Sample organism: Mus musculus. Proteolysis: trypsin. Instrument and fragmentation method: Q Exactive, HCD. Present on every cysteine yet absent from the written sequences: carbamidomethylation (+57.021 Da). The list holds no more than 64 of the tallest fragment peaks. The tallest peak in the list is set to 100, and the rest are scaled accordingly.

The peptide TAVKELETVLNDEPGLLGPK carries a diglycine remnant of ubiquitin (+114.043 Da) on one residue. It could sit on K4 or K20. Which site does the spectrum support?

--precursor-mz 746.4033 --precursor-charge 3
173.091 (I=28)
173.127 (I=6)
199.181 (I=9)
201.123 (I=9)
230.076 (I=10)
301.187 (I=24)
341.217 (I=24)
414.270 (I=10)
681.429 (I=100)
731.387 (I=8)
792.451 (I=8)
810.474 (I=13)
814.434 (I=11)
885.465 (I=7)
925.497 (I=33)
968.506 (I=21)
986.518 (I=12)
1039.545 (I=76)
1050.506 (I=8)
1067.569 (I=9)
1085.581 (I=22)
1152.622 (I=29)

Take y7 at 681.429, y9 at 925.497 and y11 at 1152.622: this evidence fits K4 and not K20. The modification is located at K4, i.e. TAVK(+114.04)ELETVLNDEPGLLGPK.

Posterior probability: 99%
What each peak is: 173.091 b2 | 173.127 internal TV-28 | 201.123 internal TV | 230.076 internal ND | 301.187 y3 | 341.217 y7(2+) | 414.270 y4 | 681.429 y7 | 810.474 y8 | 885.465 b7 | 925.497 y9 | 968.506 b8-18 | 986.518 b8 | 1039.545 y10 | 1067.569 b9-18 | 1085.581 b9 | 1152.622 y11